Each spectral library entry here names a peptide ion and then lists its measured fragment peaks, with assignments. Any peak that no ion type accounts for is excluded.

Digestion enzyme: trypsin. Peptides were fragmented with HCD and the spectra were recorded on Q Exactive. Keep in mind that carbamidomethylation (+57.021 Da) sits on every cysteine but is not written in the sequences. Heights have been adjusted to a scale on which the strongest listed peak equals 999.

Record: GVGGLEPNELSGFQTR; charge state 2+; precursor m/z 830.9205
120.081|79 = imm F
129.103|176 = a2
175.119|172 = y1
212.103|64 = PN internal
228.135|84 = GGL internal
271.141|78 = b4
357.176|78 = NEL internal
485.274|198 = a6
495.259|78 = b6-H2O
513.268|121 = b6
574.789|228 = y10(2+)
608.316|95 = y5
695.346|195 = y6
808.434|101 = y7
821.915|142 = prec-H2O(2+)
822.413|177 = prec-NH3(2+)
1148.572|999 = y10
1277.616|223 = y11
Chance of being right: 0.99

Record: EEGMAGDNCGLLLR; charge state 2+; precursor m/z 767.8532
161.074|44 = GM-CO internal
175.119|214 = y1
189.069|79 = GM internal
231.098|125 = a2
241.082|186 = b2-H2O
259.092|107 = b2
260.105|32 = GMA internal
288.203|198 = y2
298.104|201 = b3-H2O
316.114|292 = b3
401.287|239 = y3
419.160|58 = a4
429.144|206 = b4-H2O
447.156|63 = b4
500.180|76 = b5-H2O
514.371|34 = y4
544.780|79 = y10(2+)
571.394|206 = y5
610.301|30 = y11(2+)
638.808|34 = y12(2+)
731.422|133 = y6
845.466|272 = y7
960.492|163 = y8
1000.492|55 = y9-NH3
1017.515|999 = y9
1071.535|49 = y10-NH3
1088.552|833 = y10
1219.594|64 = y11
1276.613|198 = y12
Chance of being right: 0.99